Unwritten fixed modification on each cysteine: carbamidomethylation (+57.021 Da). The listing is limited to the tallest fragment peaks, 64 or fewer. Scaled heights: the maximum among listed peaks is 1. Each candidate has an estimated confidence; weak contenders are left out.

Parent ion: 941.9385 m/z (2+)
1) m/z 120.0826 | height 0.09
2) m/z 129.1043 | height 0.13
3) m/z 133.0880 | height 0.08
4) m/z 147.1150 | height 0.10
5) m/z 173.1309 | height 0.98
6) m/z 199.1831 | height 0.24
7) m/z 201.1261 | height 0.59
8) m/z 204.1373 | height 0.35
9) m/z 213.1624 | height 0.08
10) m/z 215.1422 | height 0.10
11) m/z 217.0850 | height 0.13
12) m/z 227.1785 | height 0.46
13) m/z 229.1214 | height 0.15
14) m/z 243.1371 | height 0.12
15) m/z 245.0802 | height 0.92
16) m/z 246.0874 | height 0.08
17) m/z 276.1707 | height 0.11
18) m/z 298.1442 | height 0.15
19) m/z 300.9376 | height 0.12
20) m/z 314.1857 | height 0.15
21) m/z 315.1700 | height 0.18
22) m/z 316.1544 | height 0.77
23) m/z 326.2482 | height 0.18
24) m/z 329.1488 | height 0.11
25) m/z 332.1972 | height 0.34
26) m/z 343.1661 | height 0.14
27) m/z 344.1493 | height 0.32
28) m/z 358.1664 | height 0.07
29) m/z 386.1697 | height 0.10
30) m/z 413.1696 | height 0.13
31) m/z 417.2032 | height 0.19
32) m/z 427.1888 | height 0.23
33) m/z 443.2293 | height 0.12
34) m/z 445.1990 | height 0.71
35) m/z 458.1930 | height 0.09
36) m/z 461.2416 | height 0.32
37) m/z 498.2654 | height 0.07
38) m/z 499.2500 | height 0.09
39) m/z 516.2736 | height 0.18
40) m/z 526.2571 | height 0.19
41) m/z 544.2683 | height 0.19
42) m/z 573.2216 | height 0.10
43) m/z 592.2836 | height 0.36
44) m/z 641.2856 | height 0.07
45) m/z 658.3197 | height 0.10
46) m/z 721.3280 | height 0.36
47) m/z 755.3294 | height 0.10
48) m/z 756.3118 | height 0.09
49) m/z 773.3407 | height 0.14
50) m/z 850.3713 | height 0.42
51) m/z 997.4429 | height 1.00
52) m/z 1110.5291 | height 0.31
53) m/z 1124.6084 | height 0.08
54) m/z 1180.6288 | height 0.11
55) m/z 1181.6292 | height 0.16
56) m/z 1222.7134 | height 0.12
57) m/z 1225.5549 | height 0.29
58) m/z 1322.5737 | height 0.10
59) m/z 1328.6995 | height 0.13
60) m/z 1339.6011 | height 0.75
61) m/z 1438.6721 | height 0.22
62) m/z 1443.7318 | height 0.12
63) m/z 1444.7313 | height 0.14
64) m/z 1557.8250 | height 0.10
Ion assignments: 147.1150 y1 +K, 204.1373 y2 +G, 332.1972 y3 +Q, 461.2416 y4 +E, 592.2836 y5 +M, 721.3280 y6 +E, 850.3713 y7 +E, 997.4429 y8 +F, 1110.5291 y9 +I, 1225.5549 y10 +D, 1339.6011 y11 +N, 1438.6721 y12 +V, 201.1261 b2 +SL, 316.1544 b3 +D, 445.1990 b4 +E, 544.2683 b5 +V, 773.3407 b7 +ND, 129.1043 y1-H2O, 314.1857 y3-H2O, 315.1700 y3-NH3, 443.2293 y4-H2O, 1322.5737 y11-NH3, 298.1442 b3-H2O, 427.1888 b4-H2O, 526.2571 b5-H2O, 641.2856 b6-NH3, 755.3294 b7-H2O, 756.3118 b7-NH3, 173.1309 a2, 417.2032 a4, 516.2736 a5, 217.0850 int. DE-CO, 229.1214 int. LD, 245.0802 int. DE, 329.1488 int. VND, 343.1661 int. EVN, 344.1493 int. DEV, 358.1664 int. LDE, 458.1930 int. DEVN, 120.0826 immonium F
Potential peptides:
#1 SLDEVNDIFEEMEQGK, very high
Molecular formula: C79H123N19O32S; Calculated mass: 1881.8302 Da; Precursor error: +17.1 ppm; Intensity explained: 80%; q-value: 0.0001; Organism: Carnobacterium divergens

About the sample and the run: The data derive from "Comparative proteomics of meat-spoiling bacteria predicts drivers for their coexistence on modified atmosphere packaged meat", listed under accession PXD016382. Conditions of this sample: material: bacterial cells; medium: meat simulation medium; time: exponential growth phase. Proteins were subjected to digestion with trypsin. How were the spectra acquired? On Q Exactive HF-X, using HCD.